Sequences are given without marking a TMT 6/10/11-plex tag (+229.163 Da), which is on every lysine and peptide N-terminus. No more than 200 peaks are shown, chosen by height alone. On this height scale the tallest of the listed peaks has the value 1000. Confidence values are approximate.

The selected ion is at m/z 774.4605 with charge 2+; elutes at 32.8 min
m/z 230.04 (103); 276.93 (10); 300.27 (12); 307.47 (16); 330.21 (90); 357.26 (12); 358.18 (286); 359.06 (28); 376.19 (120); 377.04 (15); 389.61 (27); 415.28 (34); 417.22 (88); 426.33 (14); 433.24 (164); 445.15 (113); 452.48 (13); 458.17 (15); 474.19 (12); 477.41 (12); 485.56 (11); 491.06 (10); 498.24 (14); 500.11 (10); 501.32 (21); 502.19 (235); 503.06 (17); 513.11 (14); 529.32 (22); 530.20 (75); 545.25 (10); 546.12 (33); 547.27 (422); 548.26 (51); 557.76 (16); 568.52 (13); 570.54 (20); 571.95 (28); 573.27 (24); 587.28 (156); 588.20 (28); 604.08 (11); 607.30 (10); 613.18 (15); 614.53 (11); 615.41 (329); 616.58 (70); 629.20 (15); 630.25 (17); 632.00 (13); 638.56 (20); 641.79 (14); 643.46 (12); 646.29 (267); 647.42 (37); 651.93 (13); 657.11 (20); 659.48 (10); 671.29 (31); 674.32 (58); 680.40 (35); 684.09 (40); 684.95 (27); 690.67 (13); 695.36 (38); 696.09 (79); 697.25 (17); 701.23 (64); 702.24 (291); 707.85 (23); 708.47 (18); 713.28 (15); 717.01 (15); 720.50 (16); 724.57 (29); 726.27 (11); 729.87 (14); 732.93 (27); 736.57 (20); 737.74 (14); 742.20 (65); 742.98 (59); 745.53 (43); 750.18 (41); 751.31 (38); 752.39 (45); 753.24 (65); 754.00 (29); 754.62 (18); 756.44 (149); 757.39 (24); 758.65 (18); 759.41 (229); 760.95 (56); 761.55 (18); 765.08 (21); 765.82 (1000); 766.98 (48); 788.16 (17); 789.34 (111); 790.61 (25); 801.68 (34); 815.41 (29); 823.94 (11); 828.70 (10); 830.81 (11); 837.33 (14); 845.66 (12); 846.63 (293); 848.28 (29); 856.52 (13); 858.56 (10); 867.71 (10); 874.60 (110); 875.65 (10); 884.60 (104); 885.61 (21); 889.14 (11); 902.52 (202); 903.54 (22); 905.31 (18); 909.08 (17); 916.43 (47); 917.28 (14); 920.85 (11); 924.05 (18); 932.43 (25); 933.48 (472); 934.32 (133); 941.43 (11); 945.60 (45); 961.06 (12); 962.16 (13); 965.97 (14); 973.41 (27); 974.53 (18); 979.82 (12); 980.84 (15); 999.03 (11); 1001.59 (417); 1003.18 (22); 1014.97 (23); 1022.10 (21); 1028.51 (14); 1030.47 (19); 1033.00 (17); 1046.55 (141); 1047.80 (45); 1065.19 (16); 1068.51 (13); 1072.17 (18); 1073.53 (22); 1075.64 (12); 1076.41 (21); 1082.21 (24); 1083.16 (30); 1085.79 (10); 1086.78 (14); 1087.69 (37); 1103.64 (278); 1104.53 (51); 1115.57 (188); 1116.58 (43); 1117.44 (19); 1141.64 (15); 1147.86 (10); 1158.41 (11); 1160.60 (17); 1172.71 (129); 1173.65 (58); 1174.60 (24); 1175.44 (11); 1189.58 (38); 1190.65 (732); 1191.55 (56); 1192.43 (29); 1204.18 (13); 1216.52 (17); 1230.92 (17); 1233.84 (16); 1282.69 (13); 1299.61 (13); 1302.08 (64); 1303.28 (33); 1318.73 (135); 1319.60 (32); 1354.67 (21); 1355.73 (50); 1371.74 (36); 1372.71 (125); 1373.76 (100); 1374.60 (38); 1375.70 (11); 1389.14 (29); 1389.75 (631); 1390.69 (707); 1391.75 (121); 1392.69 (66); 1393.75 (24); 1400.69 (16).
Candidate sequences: {"QSGLSSLVNGK": "near certain"}
Elemental formula: C61[13C]8H120N16[15N]2O21
Monoisotopic mass: 1546.9085 Da
Error: -1.3 ppm
Bonds covered: 10 of 10
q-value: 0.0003
Protein: E3 ubiquitin-protein ligase TRIM33 (TRIM33, Q9UPN9)
Protein's organism: Homo sapiens
Measured neutral mass: 1546.906 Da
Residues whose order the peaks leave open: none
Marked peaks: 330.21 a1 | 358.18 b1 | 359.06 b1 M+1 | 376.19 y1 | 377.04 y1 M+1 | 415.28 y2-H2O | 417.22 a2 | 433.24 y2 | 445.15 b2 | 502.19 b3 | 503.06 b3 M+1 | 529.32 y3-H2O | 547.27 y3 | 548.26 y3 M+1 | 587.28 a4 | 615.41 b4 | 616.58 b4 M+1 | 646.29 y4 | 647.42 y4 M+1 | 674.32 a5 | 702.24 b5 | 759.41 y5 | 765.82 precursor-H2O++ | 789.34 b6 | 846.63 y6 | 902.52 b7 | 903.54 b7 M+1 | 916.43 y7-NH3 | 917.28 y7-NH3 M+1 | 933.48 y7 | 934.32 y7 M+1 | 1001.59 b8 | 1046.55 y8 | 1103.64 y9 | 1104.53 y9 M+1 | 1115.57 b9 | 1116.58 b9 M+1 | 1172.71 b10 or y10-H2O | 1190.65 y10 | 1191.55 y10 M+1

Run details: organism=Homo sapiens. Conditions of this sample: material: nuclear lysate; extract: streptavidin enrichment of biotin-tagged chromatin proteins. The digest was prepared with trypsin. MS instrument: LTQ Orbitrap | fragmentation: CID. Expect fragment mass errors of up to 0.5 m/z.